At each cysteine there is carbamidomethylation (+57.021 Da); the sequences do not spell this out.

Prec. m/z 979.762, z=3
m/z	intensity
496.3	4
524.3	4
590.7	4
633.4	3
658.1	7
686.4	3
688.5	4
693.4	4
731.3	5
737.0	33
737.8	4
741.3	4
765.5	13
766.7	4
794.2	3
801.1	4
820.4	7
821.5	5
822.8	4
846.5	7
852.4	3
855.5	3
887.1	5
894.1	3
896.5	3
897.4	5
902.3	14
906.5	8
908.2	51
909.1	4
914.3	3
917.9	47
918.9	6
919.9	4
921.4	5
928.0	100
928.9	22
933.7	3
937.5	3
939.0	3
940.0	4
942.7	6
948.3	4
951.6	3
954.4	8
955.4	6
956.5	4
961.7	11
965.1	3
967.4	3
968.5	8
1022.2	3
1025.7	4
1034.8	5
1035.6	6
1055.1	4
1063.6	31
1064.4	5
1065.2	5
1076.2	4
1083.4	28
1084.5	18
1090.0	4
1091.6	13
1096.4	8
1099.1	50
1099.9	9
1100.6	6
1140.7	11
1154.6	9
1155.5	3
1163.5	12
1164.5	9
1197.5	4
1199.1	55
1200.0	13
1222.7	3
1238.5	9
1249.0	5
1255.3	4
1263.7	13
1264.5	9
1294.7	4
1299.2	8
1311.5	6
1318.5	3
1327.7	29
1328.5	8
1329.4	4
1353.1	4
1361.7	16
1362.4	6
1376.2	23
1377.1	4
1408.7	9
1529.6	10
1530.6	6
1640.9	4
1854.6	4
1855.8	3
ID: unidentified
Observed mass: 2936.264 Da

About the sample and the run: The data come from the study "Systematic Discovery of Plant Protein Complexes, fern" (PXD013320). Material from Ceratopteris richardii was analysed. Experimental condition: run type: fraction series; material: frond extract; extract: native extract, size exclusion chromatography. The protease used was trypsin. Source instrument: Orbitrap Fusion. Low-resolution MS/MS; allow 0.5 m/z on fragment masses.